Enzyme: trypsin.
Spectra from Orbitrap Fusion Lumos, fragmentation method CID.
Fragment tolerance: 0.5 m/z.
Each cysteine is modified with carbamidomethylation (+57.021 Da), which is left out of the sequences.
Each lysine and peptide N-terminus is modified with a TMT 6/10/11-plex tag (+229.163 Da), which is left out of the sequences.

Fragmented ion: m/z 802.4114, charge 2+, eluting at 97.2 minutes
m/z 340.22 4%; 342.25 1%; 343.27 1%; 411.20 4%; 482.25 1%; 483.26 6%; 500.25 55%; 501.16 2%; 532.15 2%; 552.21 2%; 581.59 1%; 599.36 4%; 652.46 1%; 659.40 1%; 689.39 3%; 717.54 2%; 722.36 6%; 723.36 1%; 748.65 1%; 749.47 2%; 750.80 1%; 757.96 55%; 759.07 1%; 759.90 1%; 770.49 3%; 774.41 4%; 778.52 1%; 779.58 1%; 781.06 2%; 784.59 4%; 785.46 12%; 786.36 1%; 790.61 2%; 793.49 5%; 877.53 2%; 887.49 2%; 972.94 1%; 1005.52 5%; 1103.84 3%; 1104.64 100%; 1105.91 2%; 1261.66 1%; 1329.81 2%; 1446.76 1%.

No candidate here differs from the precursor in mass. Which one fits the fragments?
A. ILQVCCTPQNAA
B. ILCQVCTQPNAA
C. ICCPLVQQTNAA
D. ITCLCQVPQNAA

Answer: D

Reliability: 0.99
Peak assignments:
y(5)-NH3 483.26
y(5) 500.25
y(5) iso1 501.16
y(6) 599.36
a(4) 689.39
precursor-H2O²⁺ 793.49
b(5) 877.53
b(6) 1005.52
b(7) 1104.64